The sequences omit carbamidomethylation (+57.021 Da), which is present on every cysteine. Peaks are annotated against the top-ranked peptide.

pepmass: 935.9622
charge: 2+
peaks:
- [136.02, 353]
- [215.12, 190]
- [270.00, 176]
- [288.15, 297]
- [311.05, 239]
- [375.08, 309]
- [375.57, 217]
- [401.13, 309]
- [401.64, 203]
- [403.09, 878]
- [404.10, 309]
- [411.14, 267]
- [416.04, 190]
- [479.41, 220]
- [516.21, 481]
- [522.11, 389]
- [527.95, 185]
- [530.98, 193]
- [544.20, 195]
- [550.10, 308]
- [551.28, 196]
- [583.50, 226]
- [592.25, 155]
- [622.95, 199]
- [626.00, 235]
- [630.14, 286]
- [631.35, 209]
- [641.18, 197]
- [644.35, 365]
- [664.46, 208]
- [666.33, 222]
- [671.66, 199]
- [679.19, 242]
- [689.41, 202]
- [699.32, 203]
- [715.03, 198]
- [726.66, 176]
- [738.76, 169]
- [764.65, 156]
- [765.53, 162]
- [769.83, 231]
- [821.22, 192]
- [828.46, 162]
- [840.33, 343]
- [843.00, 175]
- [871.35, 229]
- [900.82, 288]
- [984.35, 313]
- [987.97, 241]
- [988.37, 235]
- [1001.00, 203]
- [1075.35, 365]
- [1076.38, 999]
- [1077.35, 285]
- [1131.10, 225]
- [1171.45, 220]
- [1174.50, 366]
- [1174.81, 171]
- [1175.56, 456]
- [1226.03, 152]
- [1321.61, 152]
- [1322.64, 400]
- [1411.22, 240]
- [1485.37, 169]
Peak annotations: 136.02: Imm-Y | 270.00: y2-H2O | 288.15: y2 | 375.08: a3 | 401.13: y3 | 403.09: b3 | 404.10: b3 13C | 516.21: y4 | 522.11: a4 | 550.10: b4 | 644.35: y5 | 679.19: b5-H2O | 828.46: y7 | 871.35: y14-H2O++ | 988.37: y8 | 1075.35: y9 | 1174.50: y10 | 1321.61: y11
Candidate peptides:
- (pyro)-QQYFFVSCALQDILR | 0.99
Error: +0.8 ppm | Share of listed intensity explained: 35% | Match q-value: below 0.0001 | Taxon: Trichodesmium erythraeum | Observed mass: 1869.910 Da | Order taken from the database: Q1-Y3, A9-L10, L14-R15

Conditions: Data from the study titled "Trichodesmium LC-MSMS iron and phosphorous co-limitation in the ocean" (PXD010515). The sample was obtained from Trichodesmium erythraeum IMS101. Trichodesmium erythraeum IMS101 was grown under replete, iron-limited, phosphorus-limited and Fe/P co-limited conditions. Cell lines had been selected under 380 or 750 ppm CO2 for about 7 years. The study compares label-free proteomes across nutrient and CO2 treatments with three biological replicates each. Experimental condition: strain: IMS101. The proteins underwent trypsin digestion. Instrument = Orbitrap Fusion. MS2 resolution: low (0.5 m/z tolerance).